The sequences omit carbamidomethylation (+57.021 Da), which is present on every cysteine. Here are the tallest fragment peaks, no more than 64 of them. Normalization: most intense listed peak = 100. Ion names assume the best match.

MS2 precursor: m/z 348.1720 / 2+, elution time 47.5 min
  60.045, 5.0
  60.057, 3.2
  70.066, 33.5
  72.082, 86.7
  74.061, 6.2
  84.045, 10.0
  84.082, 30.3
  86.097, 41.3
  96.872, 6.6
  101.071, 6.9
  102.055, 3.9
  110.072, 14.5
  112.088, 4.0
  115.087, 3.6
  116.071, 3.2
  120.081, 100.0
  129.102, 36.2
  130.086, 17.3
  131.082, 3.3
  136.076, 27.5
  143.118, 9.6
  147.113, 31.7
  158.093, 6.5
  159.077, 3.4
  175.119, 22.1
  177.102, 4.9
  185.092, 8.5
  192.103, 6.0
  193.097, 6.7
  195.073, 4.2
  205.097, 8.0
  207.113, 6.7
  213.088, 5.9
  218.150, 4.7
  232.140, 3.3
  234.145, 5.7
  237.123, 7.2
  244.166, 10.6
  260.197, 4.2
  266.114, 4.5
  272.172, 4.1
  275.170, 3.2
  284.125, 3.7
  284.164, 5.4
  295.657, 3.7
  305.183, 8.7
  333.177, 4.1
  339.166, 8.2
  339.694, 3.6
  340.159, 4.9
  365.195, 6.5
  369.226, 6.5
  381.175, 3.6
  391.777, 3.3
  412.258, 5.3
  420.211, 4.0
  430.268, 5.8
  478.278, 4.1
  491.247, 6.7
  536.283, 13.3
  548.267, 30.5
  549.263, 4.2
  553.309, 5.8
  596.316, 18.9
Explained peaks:
y1+ +K 147.11
y3+ +GT 305.18
y4+ +D 420.21
y5+ +A 491.25
y6+ +G 548.27
b2+ +FG 205.10
y1-H2O+ 129.10
y1-NH3+ 130.09
y5-H2O++ 237.12
a2+ 177.10
precursor-H2O++ 339.17
imm(T) 74.06
imm(K-NH3) 84.08
imm(F) 120.08
Leading candidate: FGADGTK [near certain, 98%]
Modifications: none
Elemental formula: C30H46N8O11
Calculated mass: 694.3286 Da
Mass error: +1.2 ppm
Cleavages seen: 5 of 6
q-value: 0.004
Termini: one end was not made by the enzyme

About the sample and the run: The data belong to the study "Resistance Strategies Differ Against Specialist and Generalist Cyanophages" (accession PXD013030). Sample conditions: organism: Synechococcus; treatment: cyanophage infection. Protein digestion was performed with trypsin. Fragment spectra were generated by HCD and measured on Q Exactive.